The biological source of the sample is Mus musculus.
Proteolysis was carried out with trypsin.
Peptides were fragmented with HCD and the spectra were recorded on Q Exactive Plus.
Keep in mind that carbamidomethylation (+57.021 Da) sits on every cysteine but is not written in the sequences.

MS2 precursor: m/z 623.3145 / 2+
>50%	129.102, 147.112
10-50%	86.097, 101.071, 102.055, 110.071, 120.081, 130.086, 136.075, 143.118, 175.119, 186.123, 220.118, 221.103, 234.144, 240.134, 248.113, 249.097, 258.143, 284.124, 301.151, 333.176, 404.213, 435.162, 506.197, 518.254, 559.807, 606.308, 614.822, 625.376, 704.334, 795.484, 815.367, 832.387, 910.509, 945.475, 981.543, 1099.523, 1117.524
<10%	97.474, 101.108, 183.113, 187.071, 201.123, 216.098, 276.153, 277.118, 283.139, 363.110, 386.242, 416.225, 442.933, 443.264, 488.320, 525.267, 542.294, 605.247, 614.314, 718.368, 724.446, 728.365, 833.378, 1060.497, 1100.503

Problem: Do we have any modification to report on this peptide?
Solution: No modification to report.

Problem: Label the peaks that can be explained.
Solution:
imm. L/I: 86.097
imm. Q: 101.071
a1: 101.108
imm. E: 102.055
y1-H2O: 129.102
y1-NH3: 130.086
y1: 147.112
b2: 186.123
int(GE): 187.071
y2-H2O: 258.143
y2: 276.153
b3-H2O: 283.139
b3-NH3: 284.124
b3: 301.151
y3: 333.176
y4: 404.213
y5: 518.254
b5-NH3: 525.267
b5: 542.294
p-H2O++: 614.314
y6: 704.334
b6: 728.365
y7-NH3: 815.367
y7: 832.387
y8: 945.475
y9: 1060.497
y10-NH3: 1100.503
y10: 1117.524

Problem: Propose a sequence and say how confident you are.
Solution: KGDLQWNAGEK
Est. probability: 0.99
Likely also present: QHADAVHLISR/2 at m/z 623.84, with y1 175.119, y4 488.320, y5 625.376, y6 724.446, y7 795.484, y8 910.509, y9 981.543